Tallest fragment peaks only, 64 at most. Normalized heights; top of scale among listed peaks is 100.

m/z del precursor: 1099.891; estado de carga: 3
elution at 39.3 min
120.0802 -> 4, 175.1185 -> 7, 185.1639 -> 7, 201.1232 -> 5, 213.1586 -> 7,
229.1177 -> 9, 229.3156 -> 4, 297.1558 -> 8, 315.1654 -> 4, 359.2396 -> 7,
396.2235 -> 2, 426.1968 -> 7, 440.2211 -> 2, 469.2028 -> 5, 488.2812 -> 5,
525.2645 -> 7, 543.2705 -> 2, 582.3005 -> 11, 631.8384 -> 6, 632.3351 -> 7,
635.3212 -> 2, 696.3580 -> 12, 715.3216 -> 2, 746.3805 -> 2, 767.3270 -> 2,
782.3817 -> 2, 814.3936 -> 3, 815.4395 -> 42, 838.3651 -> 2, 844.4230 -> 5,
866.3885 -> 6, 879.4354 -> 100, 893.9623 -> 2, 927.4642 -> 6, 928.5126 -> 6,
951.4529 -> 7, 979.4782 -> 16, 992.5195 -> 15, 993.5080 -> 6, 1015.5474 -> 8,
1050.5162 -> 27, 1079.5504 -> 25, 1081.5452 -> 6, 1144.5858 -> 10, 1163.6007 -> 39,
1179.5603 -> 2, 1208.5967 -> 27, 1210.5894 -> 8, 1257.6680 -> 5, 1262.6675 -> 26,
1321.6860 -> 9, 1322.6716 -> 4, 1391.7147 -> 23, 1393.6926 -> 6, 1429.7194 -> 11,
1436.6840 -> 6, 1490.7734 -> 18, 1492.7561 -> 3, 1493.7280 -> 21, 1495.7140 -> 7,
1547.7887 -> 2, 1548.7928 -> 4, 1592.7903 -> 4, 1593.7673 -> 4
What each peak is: 120.0802 [imm. F] | 175.1185 [y1] | 185.1639 [a2] | 201.1232 [internal-TV] | 213.1586 [b2] | 229.1177 [internal-DI] | 315.1654 [internal-VGGT] | 359.2396 [y3] | 440.2211 [y7++] | 488.2812 [y4] | 582.3005 [b12++] | 631.8384 [b13++] | 632.3351 [b13++ isotope] | 635.3212 [y5] | 696.3580 [b14++] | 782.3817 [y6] | 815.4395 [y7-CH4SO] | 844.4230 [b18-H2O++] | 866.3885 [b9] | 879.4354 [y7] | 893.9623 [b19-H2O++] | 979.4782 [b10] | 992.5195 [y8] | 1015.5474 [y9-CH4SO] | 1050.5162 [b11] | 1079.5504 [y9] | 1163.6007 [b12] | 1208.5967 [y10] | 1262.6675 [b13] | 1321.6860 [y11] | 1391.7147 [b14] | 1429.7194 [y13-CH4SO] | 1490.7734 [b15] | 1493.7280 [y13] | 1547.7887 [b16] | 1548.7928 [b16 isotope] | 1592.7903 [y14]
Top hit: VIAGSEGHDIAIVEVGGTVGDIESLPFM[Oxidation]EAIR [near certain]
PTMs: oxidation on M28
Explained intensity: 80%
Bonds covered: 21 of 31
Source protein: CTP synthase (pyrG, Q9KPC4)
Protein's organism: Vibrio cholerae

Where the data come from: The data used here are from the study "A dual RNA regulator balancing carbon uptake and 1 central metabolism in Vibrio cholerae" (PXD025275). The sample originates from Vibrio cholerae O1 biovar El Tor str. N16961. Experimental condition: material: cell lysate immunoprecipitate; genotype: wild type with SPA-tagged vcdP over-expression plasmid; treatment: anti-FLAG pull-down; medium: LB; time: mid-log phase. The peptides come from proteins digested with trypsin. Spectra from Q Exactive Plus, fragmentation method HCD.